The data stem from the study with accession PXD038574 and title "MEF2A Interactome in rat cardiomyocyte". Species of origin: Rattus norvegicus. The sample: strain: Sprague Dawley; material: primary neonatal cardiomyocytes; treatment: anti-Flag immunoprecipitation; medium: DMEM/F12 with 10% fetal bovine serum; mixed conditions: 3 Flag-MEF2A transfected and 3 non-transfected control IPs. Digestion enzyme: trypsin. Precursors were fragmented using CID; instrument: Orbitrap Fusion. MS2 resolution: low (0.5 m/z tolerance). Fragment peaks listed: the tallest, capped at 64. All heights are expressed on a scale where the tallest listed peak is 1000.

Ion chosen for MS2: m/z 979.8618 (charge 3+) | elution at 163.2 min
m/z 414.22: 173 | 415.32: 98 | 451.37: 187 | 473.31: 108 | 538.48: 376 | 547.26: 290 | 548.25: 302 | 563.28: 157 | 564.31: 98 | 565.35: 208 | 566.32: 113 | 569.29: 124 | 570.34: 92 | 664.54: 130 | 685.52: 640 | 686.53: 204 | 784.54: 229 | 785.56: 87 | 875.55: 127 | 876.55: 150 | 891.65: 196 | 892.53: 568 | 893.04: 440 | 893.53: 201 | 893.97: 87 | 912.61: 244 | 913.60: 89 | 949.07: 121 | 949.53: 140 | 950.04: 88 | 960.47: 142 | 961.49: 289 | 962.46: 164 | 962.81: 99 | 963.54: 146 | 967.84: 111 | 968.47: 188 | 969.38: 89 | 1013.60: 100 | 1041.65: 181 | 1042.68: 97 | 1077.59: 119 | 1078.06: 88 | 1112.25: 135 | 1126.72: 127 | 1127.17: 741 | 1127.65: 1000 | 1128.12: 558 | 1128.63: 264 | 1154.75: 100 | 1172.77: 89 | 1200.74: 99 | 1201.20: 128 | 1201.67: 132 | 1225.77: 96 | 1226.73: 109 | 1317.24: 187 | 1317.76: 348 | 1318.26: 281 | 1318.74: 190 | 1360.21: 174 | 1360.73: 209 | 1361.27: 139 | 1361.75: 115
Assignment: (itraq8)-LFVGGLSFDTNEQALEQVFSK(itraq8) - secure
Modifications: an iTRAQ 8-plex tag on the N-terminus and an iTRAQ 8-plex tag on K21
Molecular formula: C120[13C]14H209N31[15N]2O40
Explained intensity: 37%
Source protein: Cold-inducible RNA-binding protein (Cirbp, P60825)
Position in protein: 8-28
Protein's organism: Rattus norvegicus
Order not fixed by the main ion series: L1-F2, G4-L6, S7-Q13
Annotated peaks:
m/z 414.22: 173 "unassigned" | 415.32: 98 "unassigned" | 451.37: 187 "y1" | 473.31: 108 "unassigned" | 538.48: 376 "y2" | 547.26: 290 "unassigned" | 548.25: 302 "unassigned" | 563.28: 157 "unassigned" | 564.31: 98 "unassigned" | 565.35: 208 "b2" | 566.32: 113 "unassigned" | 569.29: 124 "unassigned" | 570.34: 92 "unassigned" | 664.54: 130 "b3" | 685.52: 640 "y3" | 686.53: 204 "y3 isotope" | 784.54: 229 "y4" | 785.56: 87 "y4 isotope" | 875.55: 127 "unassigned" | 876.55: 150 "unassigned" | 891.65: 196 "b6" | 892.53: 568 "b14^2" | 893.04: 440 "unassigned" | 893.53: 201 "unassigned" | 893.97: 87 "unassigned" | 912.61: 244 "y5" | 913.60: 89 "y5 isotope" | 949.07: 121 "b15^2" | 949.53: 140 "unassigned" | 950.04: 88 "unassigned" | 960.47: 142 "unassigned" | 961.49: 289 "unassigned" | 962.46: 164 "unassigned" | 962.81: 99 "unassigned" | 963.54: 146 "unassigned" | 967.84: 111 "unassigned" | 968.47: 188 "unassigned" | 969.38: 89 "unassigned" | 1013.60: 100 "b16^2" | 1041.65: 181 "y6" | 1042.68: 97 "y6 isotope" | 1077.59: 119 "b17^2" | 1078.06: 88 "unassigned" | 1112.25: 135 "unassigned" | 1126.72: 127 "unassigned" | 1127.17: 741 "b18^2" | 1127.65: 1000 "unassigned" | 1128.12: 558 "unassigned" | 1128.63: 264 "unassigned" | 1154.75: 100 "y7" | 1172.77: 89 "unassigned" | 1200.74: 99 "b19^2" | 1201.20: 128 "unassigned" | 1201.67: 132 "unassigned" | 1225.77: 96 "y8" | 1226.73: 109 "unassigned" | 1317.24: 187 "unassigned" | 1317.76: 348 "unassigned" | 1318.26: 281 "unassigned" | 1318.74: 190 "unassigned" | 1360.21: 174 "unassigned" | 1360.73: 209 "unassigned" | 1361.27: 139 "unassigned" | 1361.75: 115 "unassigned"